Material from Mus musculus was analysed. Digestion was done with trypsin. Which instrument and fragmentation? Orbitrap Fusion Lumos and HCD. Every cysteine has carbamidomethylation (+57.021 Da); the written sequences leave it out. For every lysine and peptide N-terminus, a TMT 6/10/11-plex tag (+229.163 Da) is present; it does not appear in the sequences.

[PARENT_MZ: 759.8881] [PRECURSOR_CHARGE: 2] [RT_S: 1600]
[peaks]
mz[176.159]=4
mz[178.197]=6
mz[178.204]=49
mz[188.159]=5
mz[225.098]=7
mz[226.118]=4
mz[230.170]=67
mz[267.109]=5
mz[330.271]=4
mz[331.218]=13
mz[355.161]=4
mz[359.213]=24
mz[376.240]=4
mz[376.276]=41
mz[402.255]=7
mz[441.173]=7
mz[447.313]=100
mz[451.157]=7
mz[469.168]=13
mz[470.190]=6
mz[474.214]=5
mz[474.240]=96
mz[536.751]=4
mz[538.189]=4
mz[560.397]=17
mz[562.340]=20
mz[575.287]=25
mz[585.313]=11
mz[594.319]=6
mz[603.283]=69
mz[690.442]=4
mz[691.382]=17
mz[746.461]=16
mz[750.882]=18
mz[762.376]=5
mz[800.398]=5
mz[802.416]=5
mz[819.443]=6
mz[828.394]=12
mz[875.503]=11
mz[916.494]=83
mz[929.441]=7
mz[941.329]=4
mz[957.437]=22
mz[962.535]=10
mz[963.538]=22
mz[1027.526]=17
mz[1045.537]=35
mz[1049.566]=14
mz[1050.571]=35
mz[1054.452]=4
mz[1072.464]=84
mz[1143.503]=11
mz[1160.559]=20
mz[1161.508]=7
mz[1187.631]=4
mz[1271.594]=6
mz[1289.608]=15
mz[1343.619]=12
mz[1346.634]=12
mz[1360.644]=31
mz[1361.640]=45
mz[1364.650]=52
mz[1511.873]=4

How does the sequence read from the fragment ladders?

Precursor m/z 759.8881 at 2+ works out to 1517.762 Da neutral mass.

Series: y; read from: C-terminus; start: water plus a proton (19.018):
y1 376.276: +357.258 = K(+229.16)
y2 447.313: +71.037 = A
y3 562.340: +115.027 = D
y4 691.382: +129.042 = E
y5 819.443: +128.061 = Q
y6 916.494: +97.051 = P
y7 1045.537: +129.043 = E
y8 1160.559: +115.022 = D
MH+ - last y ion: 358.21 = E with the terminal +229.16

b ladder as read from the N-terminus, with a proton (1.007) as the base:
b1 359.213: +358.206 = E with the terminal +229.16
b2 474.240: +115.027 = D
b3 603.283: +129.043 = E
b5 828.394: +225.111 = a gap (could be P + Q, in either order)
b6 957.437: +129.043 = E
b7 1072.464: +115.027 = D
b8 1143.503: +71.039 = A
Delta (MH+ - H2O - last b): 357.26 = K(+229.16)

EDEPQEDAK is the matched peptide, and its calculated mass is 1517.762 Da.

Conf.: 0.99
Marked peaks: y1 = 376.28, y2 = 447.31, y3 = 562.34, y4 = 691.38, y5 = 819.44, y6 = 916.49, y7 = 1045.54, y8 = 1160.56, b1 = 359.21, b2 = 474.24, b3 = 603.28, b5 = 828.39, b6 = 957.44, b7 = 1072.46, b8 = 1143.50, y5-NH3 = 802.42, y7-H2O = 1027.53, b7-H2O = 1054.45, a1 = 331.22, a3 = 575.29, a5 = 800.40, a6 = 929.44, precursor-H2O²⁺ = 750.88, internal-PQ = 226.12, internal-EPQ = 355.16, internal-DEPQ = 470.19, cleaved tag = 230.17